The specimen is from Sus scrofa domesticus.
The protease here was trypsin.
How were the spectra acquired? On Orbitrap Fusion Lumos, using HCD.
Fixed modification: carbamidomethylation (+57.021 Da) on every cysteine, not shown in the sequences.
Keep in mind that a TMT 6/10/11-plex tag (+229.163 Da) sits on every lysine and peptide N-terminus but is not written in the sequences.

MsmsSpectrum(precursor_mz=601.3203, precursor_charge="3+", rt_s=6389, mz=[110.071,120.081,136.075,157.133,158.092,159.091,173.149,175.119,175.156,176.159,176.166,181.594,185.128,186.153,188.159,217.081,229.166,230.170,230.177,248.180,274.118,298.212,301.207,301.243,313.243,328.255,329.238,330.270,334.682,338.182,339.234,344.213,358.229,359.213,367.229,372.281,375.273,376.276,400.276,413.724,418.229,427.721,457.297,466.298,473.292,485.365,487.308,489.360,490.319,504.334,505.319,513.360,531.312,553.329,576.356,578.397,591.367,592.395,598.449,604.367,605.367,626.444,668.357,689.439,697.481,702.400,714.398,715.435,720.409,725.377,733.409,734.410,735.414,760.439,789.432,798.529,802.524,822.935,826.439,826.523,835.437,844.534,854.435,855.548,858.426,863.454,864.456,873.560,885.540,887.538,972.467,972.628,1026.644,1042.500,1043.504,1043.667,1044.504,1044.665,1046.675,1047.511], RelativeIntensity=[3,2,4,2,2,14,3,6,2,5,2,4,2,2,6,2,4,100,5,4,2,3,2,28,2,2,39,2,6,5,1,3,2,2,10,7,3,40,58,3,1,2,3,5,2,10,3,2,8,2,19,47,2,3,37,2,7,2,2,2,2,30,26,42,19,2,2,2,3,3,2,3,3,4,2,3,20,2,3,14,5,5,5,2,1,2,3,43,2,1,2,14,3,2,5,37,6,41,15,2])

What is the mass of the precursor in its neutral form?
1800.939 Da, which is the difference m/z − 1.00728 multiplied by 3.

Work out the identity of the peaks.
y1 +K (376.276), y2 +N (490.319), y3 +T (591.367), y4 +E (720.409), y5 +D (835.437), b1 +H (367.229), b2 +V (466.298), b3 +S (553.329), b4 +D (668.357), b4++ (334.682), b5 +W (854.435), b5++ (427.721), y2-NH3 (473.292), y4-H2O (702.400), a1 (339.234), a5 (826.439), imm. H (110.071), imm. W (159.091), whole tag (230.170)

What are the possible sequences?
HVSDWLDETNK [0.99]
Looks chimeric with: VAILAEK (2+, m/z 601.40): b2 (400.276), y2 (505.319), b3 (513.360), y3 (576.356), b4 (626.444), y4 (689.439), b5 (697.481), y5 (802.524), b6 (826.523), y6 (873.560)